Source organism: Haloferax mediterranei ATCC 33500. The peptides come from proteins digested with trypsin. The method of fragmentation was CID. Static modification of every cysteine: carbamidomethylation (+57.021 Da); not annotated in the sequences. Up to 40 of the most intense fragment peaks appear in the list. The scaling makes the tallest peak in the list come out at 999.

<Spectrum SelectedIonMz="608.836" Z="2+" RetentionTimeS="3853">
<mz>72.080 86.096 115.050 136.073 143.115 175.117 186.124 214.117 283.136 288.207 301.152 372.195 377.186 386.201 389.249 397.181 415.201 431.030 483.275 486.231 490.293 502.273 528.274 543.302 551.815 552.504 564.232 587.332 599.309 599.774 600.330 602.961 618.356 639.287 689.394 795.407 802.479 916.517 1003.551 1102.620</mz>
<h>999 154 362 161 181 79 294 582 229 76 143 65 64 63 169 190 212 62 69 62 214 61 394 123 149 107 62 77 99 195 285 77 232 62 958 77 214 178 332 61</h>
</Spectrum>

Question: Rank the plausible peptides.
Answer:
* [+43.0058]-AVSNLAQTTLR (prob. 0.90)

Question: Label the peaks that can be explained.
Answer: imm V = 72.080, y6+ = 689.394, b2+ = 214.117, b5+ = 528.274, b1+ = 115.050, y9+ = 1003.551, a2+ = 186.124, precursor-NH3++ = 600.330, y5+ = 618.356, b3-H2O+ = 283.136, y4+ = 490.293, y7+ = 802.479, b4+ = 415.201, b4-H2O+ = 397.181, y8+ = 916.517, y3+ = 389.249, imm L/I = 86.096, y10++ = 551.815, b3+ = 301.152, y10-NH3++ = 543.302, b6+ = 599.309, y1+ = 175.117, y2+ = 288.207, int. SNLA = 386.201, y9++ = 502.273, y10+ = 1102.620

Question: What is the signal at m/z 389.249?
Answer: The annotation at m/z 389.249 is y3+, which stands for the last 3 residues (TLR), charge 1+.

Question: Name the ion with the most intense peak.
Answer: At m/z 72.080: imm V, corresponding to the immonium ion of valine.